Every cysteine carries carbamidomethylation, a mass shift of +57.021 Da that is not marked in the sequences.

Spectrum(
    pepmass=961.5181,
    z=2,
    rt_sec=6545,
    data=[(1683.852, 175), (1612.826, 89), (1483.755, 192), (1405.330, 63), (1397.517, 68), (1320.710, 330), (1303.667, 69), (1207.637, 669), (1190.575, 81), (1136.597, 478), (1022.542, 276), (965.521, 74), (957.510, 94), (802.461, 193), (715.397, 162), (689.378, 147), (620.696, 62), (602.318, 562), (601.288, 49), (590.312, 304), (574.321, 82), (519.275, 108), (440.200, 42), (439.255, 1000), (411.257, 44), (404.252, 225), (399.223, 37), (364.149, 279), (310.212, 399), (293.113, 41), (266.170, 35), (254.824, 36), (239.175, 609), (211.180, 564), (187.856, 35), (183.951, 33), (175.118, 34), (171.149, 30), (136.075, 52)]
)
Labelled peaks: y4 404.252, y5 519.275, y6 590.312, y7 689.378, y8 802.461, y9 965.521, y10 1022.542, y11 1136.597, y12 1207.637, y13 1320.710, y14 1483.755, y15 1612.826, y16 1683.852, b2 239.175, b3 310.212, b4 439.255, b5 602.318, b6 715.397, b9 957.510, y13-NH3 1303.667, a2 211.180, a4 411.257, a5 574.321, int(EY) 293.113, int(AEY) 364.149, int(LVAD) 399.223, immonium Y 136.075
Peptide: (+26.02)-VLAEYLANGYLVADSGLK
Confidence: probable, 90%
Theoretical neutral mass: 1921.0197 Da | Error: +1.0 ppm | Share of listed intensity explained: 93% | Bond coverage: 13 of 17 | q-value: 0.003 | Protein match: RRM domain-containing protein (SMACR_00702, A0A8S8ZWS9) | Position in protein: 107-124 | Taxon: Sordaria macrospora

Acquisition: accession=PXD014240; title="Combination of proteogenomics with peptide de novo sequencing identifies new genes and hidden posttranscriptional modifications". The sample under study is from Sordaria macrospora. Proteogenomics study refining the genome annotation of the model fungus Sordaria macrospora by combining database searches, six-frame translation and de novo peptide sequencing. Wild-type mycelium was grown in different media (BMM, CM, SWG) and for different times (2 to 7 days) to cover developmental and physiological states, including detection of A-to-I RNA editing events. Conditions of this sample: strain: R19027 (wild type); genotype: wild type; genome: PRJNA391581; material: mycelium; time: 7 days; medium: BMM liquid medium; method: trypsin digestion, pH 8. Protease used: trypsin.